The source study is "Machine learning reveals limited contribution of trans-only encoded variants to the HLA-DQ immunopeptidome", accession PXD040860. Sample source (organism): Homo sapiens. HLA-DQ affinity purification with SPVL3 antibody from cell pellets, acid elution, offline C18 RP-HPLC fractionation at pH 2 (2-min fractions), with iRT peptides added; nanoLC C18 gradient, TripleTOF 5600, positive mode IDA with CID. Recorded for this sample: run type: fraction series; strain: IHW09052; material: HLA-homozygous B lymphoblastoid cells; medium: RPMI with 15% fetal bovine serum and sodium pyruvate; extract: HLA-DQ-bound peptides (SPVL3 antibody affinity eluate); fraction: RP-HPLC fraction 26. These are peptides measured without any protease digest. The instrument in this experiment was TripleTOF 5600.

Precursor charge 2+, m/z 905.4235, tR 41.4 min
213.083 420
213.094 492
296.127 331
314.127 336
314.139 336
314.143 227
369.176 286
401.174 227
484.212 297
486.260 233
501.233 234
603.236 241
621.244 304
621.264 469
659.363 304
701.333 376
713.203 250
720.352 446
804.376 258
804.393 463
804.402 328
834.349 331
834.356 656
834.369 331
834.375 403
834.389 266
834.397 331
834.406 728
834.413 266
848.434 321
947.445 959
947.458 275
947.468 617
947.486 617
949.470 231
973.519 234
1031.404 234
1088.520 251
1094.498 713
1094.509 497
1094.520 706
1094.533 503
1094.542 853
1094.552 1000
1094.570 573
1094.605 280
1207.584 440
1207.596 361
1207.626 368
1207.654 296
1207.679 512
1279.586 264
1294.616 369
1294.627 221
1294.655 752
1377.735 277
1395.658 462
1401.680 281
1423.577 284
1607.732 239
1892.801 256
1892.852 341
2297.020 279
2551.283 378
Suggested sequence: SDPDTSLFINVCRDID (0.99)
Elemental formula: C76H120N20O29S
Mass error: +4.1 ppm
Intensity explained: 24%
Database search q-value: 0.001
Protein: Cation-independent mannose-6-phosphate receptor (IGF2R, P11717)
Protein positions: 201-216
Neutral mass: 1808.832 Da
Fragment annotation: 621.264 = y5, 720.352 = y6, 834.375 = y7, 947.458 = y8, 1094.533 = y9, 1207.626 = y10, 1294.655 = y11, 1395.658 = y12, 1607.732 = y14, 804.393 = y14(2+), 603.236 = b6, 501.233 = y4-17, 1377.735 = y12-18, 296.127 = internal PDT-18, 314.139 = internal PDT, 401.174 = internal PDTS